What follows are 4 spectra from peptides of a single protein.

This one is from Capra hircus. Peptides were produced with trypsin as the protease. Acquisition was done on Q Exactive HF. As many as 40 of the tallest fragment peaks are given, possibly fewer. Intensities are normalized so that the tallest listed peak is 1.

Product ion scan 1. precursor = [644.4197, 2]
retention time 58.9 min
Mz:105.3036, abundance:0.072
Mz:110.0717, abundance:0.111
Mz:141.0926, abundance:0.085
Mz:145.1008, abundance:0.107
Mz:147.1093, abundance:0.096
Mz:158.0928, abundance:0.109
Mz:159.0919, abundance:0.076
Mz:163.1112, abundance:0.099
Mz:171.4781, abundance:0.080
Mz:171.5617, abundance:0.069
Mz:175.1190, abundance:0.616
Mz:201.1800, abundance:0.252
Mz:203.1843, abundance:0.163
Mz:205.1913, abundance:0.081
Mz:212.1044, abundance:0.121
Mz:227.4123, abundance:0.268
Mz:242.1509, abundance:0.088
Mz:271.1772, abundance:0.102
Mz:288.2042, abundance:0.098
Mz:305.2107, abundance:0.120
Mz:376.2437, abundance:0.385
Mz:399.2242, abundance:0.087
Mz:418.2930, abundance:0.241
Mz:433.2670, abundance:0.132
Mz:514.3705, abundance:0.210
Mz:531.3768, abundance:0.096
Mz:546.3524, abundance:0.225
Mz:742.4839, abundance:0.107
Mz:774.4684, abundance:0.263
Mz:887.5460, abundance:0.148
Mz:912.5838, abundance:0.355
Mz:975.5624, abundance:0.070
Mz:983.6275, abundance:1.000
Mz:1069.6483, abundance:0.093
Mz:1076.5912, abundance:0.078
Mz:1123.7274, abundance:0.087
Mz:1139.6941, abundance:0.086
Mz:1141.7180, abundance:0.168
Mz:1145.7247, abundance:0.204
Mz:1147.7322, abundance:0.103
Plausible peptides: {"(+304.21)-AGLVELLLR": "high"}
Peak annotations: 175.1190 = y1 | 288.2042 = y2 | 514.3705 = y4 | 742.4839 = y6 | 912.5838 = y8 | 376.2437 = b1 | 433.2670 = b2 | 546.3524 = b3 | 774.4684 = b5 | 887.5460 = b6 | 158.0928 = y1-NH3 | 271.1772 = y2-NH3 | 399.2242 = internal GLVE | 305.2107 = tag ion

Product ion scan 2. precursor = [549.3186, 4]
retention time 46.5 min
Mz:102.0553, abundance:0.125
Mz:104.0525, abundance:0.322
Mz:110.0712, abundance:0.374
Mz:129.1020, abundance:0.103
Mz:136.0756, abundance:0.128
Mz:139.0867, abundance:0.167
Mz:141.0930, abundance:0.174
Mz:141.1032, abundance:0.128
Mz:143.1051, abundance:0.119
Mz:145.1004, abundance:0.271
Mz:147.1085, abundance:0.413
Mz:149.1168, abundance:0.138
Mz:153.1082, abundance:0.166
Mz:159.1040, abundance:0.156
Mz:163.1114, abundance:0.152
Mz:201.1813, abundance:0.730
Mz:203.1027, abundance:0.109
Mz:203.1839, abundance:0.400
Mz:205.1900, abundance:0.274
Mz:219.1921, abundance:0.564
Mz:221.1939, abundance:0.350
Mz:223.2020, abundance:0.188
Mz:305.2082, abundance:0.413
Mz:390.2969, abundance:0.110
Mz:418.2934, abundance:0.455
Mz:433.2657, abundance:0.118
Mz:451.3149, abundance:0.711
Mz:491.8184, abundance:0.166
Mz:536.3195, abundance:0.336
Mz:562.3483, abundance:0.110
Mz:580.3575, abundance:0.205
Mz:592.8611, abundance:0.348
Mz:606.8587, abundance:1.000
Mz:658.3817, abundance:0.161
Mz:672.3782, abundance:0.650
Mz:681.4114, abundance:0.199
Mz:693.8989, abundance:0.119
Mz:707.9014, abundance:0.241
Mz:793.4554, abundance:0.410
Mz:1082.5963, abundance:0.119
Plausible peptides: {"(+304.21)-QQWRPVLMAVTEK(+304.21)": "high"}
Peak annotations: 451.3149 = y1 | 580.3575 = y2 | 681.4114 = y3 | 433.2657 = b1 | 606.8587 = b7^2+ | 672.3782 = b8^2+ | 707.9014 = b9^2+ | 562.3483 = y2-H2O | 1082.5963 = b6-NH3 | 102.0553 = imm E | 104.0525 = imm M

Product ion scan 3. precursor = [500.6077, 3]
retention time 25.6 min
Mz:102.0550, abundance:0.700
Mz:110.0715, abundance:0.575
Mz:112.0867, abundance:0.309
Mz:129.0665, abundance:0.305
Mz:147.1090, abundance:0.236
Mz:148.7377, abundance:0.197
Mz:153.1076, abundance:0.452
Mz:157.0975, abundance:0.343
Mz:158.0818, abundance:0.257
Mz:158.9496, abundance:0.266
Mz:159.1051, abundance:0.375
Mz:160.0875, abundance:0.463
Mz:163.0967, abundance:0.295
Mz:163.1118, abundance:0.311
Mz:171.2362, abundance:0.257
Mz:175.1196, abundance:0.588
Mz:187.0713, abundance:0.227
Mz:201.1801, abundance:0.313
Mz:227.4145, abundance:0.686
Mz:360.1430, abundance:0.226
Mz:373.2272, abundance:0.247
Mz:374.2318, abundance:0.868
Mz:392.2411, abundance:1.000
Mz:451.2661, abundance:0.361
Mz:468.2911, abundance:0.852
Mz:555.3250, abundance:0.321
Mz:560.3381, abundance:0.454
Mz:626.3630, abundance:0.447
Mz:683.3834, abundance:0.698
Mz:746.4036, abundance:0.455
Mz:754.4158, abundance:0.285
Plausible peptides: {"(+304.21)-SPAGEAGASPPVR": "high"}
Peak annotations: 175.1196 = y1 | 468.2911 = y4 | 555.3250 = y5 | 626.3630 = y6 | 683.3834 = y7 | 754.4158 = y8 | 392.2411 = b1 | 560.3381 = b3 | 746.4036 = b5 | 451.2661 = y4-NH3 | 129.0665 = internal AG | 187.0713 = internal GE | 102.0550 = imm E | 112.0867 = imm R-NH3

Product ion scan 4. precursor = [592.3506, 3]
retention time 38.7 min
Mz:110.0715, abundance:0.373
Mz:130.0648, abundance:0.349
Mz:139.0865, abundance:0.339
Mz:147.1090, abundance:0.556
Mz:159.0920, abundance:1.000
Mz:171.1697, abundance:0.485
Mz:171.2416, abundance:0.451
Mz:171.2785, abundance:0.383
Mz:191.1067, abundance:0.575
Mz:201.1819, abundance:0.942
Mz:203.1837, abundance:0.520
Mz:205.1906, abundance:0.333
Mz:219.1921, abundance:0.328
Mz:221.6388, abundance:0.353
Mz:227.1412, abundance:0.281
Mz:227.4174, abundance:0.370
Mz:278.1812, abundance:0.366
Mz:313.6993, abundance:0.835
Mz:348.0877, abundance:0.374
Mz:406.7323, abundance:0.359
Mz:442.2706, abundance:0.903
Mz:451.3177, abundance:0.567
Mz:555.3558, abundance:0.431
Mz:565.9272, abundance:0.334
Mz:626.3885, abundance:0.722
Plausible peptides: {"(+304.21)-HIAWLAEQAK(+304.21)": "fairly high"}
Peak annotations: 451.3177 = y1 | 442.2706 = b1 | 221.6388 = b1^2+ | 555.3558 = b2 | 278.1812 = b2^2+ | 626.3885 = b3 | 313.6993 = b3^2+ | 110.0715 = imm H | 159.0920 = imm W

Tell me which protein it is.
Beta-2-syntrophin (SNTB2, A0A452FXS6).

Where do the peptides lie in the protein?
AGLVELLLR (25-33), SPAGEAGASPPVR (102-114), HIAWLAEQAK (328-337), QQWRPVLMAVTEK (343-355).

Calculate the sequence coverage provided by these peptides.
8% of the sequence (45 out of 540 residues).